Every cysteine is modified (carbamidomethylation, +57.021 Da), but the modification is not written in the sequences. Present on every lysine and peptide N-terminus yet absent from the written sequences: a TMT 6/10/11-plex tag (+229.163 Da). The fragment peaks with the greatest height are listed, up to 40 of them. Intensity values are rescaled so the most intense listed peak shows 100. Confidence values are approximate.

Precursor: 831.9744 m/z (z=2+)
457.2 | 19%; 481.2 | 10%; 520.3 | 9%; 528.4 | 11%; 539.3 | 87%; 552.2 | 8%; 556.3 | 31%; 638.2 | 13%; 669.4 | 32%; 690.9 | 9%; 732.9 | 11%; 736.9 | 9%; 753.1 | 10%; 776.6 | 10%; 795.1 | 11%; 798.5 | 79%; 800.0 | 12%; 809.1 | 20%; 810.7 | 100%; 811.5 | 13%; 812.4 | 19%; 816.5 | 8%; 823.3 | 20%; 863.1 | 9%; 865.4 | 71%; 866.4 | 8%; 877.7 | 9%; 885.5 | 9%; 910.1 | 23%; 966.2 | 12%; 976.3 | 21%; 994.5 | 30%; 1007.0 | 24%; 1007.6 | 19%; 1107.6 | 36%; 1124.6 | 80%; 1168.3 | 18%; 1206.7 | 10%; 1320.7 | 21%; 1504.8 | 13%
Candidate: LNVIEPNDYK
ID confidence: almost certain
Molecular formula: C70[13C]8H125N15[15N]2O22
Precursor error: -3.1 ppm
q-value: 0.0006
Observed mass: 1661.934 Da
Peak annotations:
457.2 → b2
528.4 → a3
539.3 → y2
556.3 → b3
669.4 → b4
798.5 → b5
865.4 → y5
866.4 → y5 13C
994.5 → y6
1107.6 → y7
1124.6 → b8
1206.7 → y8
1320.7 → y9

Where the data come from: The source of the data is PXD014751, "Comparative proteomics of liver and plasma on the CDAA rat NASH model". This sample is of Rattus norvegicus origin. Recorded for this sample: strain: Han Wistar (RjHan:WI); time: 12 weeks on diet; diet: CDAA and CSAA animals mixed in one TMT plex. Digestion protease: trypsin. The instrument was Orbitrap Fusion Lumos, and the fragmentation method was CID. Fragment masses are of low resolution, good to about 0.5 m/z.